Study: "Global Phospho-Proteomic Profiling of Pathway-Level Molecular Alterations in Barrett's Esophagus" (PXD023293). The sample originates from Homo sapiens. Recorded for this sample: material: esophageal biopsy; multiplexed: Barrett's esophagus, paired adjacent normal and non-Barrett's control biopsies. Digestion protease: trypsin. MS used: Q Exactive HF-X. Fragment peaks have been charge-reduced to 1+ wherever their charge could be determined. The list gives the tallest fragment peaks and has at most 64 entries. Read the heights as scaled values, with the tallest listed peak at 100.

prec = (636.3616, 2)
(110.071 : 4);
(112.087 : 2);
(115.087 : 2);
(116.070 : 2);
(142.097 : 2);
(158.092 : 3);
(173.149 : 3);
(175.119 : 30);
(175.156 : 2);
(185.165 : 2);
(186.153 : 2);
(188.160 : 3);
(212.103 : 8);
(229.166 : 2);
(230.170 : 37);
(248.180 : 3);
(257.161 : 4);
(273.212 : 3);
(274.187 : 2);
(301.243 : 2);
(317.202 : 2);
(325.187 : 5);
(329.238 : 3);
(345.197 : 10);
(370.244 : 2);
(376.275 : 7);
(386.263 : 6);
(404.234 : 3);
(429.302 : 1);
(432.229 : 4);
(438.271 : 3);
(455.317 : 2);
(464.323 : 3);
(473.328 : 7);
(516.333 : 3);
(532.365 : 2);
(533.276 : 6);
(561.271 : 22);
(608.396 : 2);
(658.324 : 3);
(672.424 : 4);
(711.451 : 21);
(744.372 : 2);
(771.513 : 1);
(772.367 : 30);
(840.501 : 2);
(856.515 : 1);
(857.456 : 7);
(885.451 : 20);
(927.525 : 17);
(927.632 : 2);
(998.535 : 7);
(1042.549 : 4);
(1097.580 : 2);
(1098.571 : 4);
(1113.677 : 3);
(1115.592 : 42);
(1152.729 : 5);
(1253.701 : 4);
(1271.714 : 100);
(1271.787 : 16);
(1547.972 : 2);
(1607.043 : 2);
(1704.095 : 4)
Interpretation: (tmt)-DSEPNLLVR [99%]
Modified residues: a TMT 6/10/11-plex tag on the N-terminus
Formula: C52[13C]4H95N14[15N]O18
Termini: one end was not made by the enzyme
Order not shown by the fragments: none
Interpreted peaks:
ion	m/z
y1+ +R	175.119
y2+ +V	274.187
y6+	711.451
y7+ +E	840.501
y8+ +S	927.525
b1+ +(tmt)-D	345.197
b2+ +S	432.229
b3+ +E	561.271
b4+ +P	658.324
b5+ +N	772.367
b6+ +L	885.451
b7+ +L	998.535
y1-NH3+	158.092
y2-NH3+	257.161
y3-NH3+	370.244
a1+	317.202
a2+	404.234
a3+	533.276
a5+	744.372
a6+	857.456
precursor+	1271.714
internal PNL	325.187
internal PNLL	438.271
immonium R-NH3	112.087
whole tag	230.170